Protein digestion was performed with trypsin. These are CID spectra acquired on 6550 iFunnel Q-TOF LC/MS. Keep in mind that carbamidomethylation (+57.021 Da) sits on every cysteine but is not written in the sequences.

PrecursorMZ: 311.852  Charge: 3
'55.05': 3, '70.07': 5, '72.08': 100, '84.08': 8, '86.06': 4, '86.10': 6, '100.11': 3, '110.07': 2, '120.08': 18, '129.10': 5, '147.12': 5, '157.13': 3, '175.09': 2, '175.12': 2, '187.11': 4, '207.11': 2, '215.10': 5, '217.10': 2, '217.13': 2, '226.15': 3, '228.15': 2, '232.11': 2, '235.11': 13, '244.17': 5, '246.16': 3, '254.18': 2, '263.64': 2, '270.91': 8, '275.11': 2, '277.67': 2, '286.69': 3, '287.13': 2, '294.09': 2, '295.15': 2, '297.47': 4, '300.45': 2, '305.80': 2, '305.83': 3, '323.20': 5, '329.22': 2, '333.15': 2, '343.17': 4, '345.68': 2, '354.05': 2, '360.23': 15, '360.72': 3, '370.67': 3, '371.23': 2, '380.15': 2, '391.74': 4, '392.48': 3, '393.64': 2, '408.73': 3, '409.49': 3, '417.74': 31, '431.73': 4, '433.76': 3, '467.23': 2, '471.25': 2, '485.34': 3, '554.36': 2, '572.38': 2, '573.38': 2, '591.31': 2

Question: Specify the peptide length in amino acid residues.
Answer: The peptide is 8 residues long.

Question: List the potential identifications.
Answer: VDFSK(me)VPK (0.90)

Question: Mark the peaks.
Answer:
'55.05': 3 unknown, '70.07': 5 immonium P, '72.08': 100 immonium V, '84.08': 8 immonium K-NH3, '86.06': 4 unknown, '86.10': 6 unknown, '100.11': 3 unknown, '110.07': 2 unknown, '120.08': 18 immonium F, '129.10': 5 y1-H2O, '147.12': 5 y1, '157.13': 3 unknown, '175.09': 2 unknown, '175.12': 2 unknown, '187.11': 4 a2, '207.11': 2 unknown, '215.10': 5 b2, '217.10': 2 internal FS-H2O, '217.13': 2 unknown, '226.15': 3 y2-H2O, '228.15': 2 unknown, '232.11': 2 unknown, '235.11': 13 internal FS, '244.17': 5 y2, '246.16': 3 unknown, '254.18': 2 unknown, '263.64': 2 unknown, '270.91': 8 unknown, '275.11': 2 unknown, '277.67': 2 unknown, '286.69': 3 y5 2+, '287.13': 2 unknown, '294.09': 2 unknown, '295.15': 2 unknown, '297.47': 4 unknown, '300.45': 2 unknown, '305.80': 2 unknown, '305.83': 3 unknown, '323.20': 5 unknown, '329.22': 2 internal SK(me)V, '333.15': 2 unknown, '343.17': 4 unknown, '345.68': 2 unknown, '354.05': 2 unknown, '360.23': 15 y6 2+, '360.72': 3 unknown, '370.67': 3 unknown, '371.23': 2 unknown, '380.15': 2 unknown, '391.74': 4 unknown, '392.48': 3 unknown, '393.64': 2 unknown, '408.73': 3 y7-H2O 2+, '409.49': 3 unknown, '417.74': 31 y7 2+, '431.73': 4 unknown, '433.76': 3 unknown, '467.23': 2 unknown, '471.25': 2 unknown, '485.34': 3 y4, '554.36': 2 y5-H2O, '572.38': 2 y5, '573.38': 2 unknown, '591.31': 2 b5